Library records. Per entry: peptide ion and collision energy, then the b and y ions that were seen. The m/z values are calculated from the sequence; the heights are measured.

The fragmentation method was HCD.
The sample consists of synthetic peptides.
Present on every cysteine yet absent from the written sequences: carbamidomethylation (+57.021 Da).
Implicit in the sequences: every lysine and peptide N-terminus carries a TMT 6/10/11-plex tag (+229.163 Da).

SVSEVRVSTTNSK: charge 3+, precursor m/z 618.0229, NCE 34
317.2022 5 b1
376.2757 8 y1
416.2707 4 b2
433.7427 1 y6^2+
444.2610 13 b6^2+
463.3078 7 y2
503.3027 5 b3
561.3275 2 y8^2+
577.3507 8 y3
587.8351 2 b9^2+
610.8616 100 y9^2+
632.3453 48 b4
675.3829 2 y10^2+
678.3984 7 y4
695.3804 2 b11^2+
718.8990 5 y11^2+
731.4137 5 b5
768.4332 4 y12^2+
779.4460 4 y5
866.4781 8 y6

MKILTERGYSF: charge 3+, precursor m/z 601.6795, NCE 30
166.0863 80 y1
253.1183 100 y2
359.7379 80 b2^2+
361.2107 20 b1
416.2800 100 b3^2+
472.8220 100 b4^2+
523.3458 60 b5^2+
587.8671 100 b6^2+
629.3042 60 y5
721.9139 80 y10^2+
859.3945 40 y7
972.4785 60 y8
1085.5626 20 y9

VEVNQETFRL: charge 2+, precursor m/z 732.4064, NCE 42
132.1019 2 y1
288.2030 10 y2
329.2386 59 b1
435.2714 10 y3
458.2812 100 b2
536.3191 25 y4
557.3496 48 b3
666.8591 7 b9^2+
671.3926 50 b4
793.4203 7 y6
799.4511 26 b5
907.4632 12 y7
928.4937 24 b6
1006.5316 16 y8
1029.5414 5 b7
1135.5742 19 y9
1176.6099 8 b8

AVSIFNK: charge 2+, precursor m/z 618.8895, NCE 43
301.2073 100 b1
376.2757 32 y1
400.2757 44 b2
487.3078 57 b3
490.3187 24 y2
600.3918 21 b4
637.3871 26 y3
747.4603 9 b5
750.4711 7 y4
837.5032 13 y5
861.5032 5 b6
936.5716 7 y6

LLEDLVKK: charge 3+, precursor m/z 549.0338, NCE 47
343.2543 77 b1
367.2704 6 y2^2+
376.2757 100 y1
416.8047 7 y3^2+
456.3383 30 b2
473.3467 30 y4^2+
530.8602 6 y5^2+
585.3809 16 b3
595.3815 7 y6^2+
635.4128 4 b7^2+
651.9235 10 y7^2+
700.4079 74 b4
733.5336 10 y2
813.4919 22 b5
832.6021 4 y3
912.5604 10 b6
1060.7130 3 y5
1189.7556 2 y6